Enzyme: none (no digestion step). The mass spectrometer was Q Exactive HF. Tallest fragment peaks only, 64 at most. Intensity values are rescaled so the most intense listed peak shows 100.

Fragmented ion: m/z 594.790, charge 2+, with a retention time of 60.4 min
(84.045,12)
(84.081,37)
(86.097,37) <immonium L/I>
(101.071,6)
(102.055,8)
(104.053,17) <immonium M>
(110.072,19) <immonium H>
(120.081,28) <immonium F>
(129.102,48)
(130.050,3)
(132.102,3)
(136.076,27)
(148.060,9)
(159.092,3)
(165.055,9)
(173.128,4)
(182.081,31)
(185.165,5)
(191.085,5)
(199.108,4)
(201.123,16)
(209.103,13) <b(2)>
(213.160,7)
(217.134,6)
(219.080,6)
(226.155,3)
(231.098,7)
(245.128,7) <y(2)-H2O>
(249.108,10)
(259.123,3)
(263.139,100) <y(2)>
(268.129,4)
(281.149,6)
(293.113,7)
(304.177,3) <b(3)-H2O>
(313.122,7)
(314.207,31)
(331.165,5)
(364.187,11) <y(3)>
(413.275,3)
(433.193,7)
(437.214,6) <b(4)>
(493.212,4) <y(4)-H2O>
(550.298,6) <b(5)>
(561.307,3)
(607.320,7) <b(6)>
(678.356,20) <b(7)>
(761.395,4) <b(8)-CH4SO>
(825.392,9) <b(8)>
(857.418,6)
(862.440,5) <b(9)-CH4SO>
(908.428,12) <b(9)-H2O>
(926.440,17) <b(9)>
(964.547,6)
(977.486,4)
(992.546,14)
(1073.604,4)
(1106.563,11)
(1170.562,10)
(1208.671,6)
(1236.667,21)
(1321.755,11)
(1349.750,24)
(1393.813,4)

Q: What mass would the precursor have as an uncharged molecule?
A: Applying (m/z − 1.00728) × 2 yields 1187.565 Da.

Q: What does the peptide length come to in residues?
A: Peptide length = 11 residues.

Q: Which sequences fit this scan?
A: HALDLGAM(ox)TPF (high, 99%)
Another precursor seems to contribute: FRKFHYLPFLPSTE [z=3] - 148.060 [y(1)], 249.108 [y(2)], 433.193 [y(4)], 992.546 [b(7)], 1236.667 [b(9)], 1349.750 [b(10)]